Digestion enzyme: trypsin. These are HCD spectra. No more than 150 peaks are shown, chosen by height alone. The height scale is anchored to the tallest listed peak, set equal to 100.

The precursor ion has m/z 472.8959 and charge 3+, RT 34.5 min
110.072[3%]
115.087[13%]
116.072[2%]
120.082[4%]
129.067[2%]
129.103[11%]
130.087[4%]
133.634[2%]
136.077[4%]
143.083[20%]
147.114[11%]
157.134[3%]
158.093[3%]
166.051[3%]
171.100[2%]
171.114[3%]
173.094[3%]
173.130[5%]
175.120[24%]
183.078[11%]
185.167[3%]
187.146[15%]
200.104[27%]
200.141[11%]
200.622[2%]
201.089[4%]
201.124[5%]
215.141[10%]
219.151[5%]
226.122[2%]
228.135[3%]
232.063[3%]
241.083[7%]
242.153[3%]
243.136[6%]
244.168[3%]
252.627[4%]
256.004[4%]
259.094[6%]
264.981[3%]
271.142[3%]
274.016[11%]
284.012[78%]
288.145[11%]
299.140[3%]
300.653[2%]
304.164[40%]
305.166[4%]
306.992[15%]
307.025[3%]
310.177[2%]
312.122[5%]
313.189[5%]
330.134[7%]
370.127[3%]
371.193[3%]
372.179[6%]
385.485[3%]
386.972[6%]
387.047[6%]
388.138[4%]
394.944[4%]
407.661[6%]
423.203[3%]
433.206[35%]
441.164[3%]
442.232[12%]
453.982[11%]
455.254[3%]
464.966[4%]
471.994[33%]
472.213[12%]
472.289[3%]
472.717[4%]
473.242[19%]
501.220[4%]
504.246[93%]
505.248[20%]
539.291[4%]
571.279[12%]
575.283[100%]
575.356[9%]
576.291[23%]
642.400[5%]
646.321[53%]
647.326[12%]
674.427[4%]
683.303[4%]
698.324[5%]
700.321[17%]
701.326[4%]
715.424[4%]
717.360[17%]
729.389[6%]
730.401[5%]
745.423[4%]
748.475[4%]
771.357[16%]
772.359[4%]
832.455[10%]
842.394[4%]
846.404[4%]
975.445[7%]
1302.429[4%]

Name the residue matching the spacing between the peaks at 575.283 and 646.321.
The peaks are 71.038 apart, matching alanine (A) with residue mass 71.037.

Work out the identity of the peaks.
175.120 [y1]; 304.164 [y2]; 433.206 [y3]; 504.246 [y4]; 252.627 [y4++]; 575.283 [y5]; 288.145 [y5++]; 646.321 [y6]; 717.360 [y7]; 846.404 [y8]; 975.445 [y9]; 200.104 [b2]; 313.189 [b3]; 442.232 [b4]; 571.279 [b5]; 700.321 [b6]; 771.357 [b7]; 842.394 [b8]; 158.093 [y1-NH3]; 183.078 [b2-NH3]; 115.087 [AA-CO internal]; 143.083 [AA internal]; 173.094 [EA-CO internal]; 201.089 [EA internal]; 215.141 [LE-CO internal]; 241.083 [EE-H2O internal]; 242.153 [QL internal]; 243.136 [LE internal]; 259.094 [EE internal]; 312.122 [EEA-H2O internal]; 330.134 [EEA internal]; 370.127 [EEE-H2O internal]; 371.193 [QLE internal]; 372.179 [LEE internal]; 388.138 [EEE internal]; 501.220 [LEEE internal]; 305.166 [y2 iso1]; 505.248 [y4 iso1]; 576.291 [y5 iso1]; 647.326 [y6 iso1]; 701.326 [b6 iso1]; 772.359 [b7 iso1]

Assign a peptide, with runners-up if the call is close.
#1 AQLEEEAAAAEER [99%]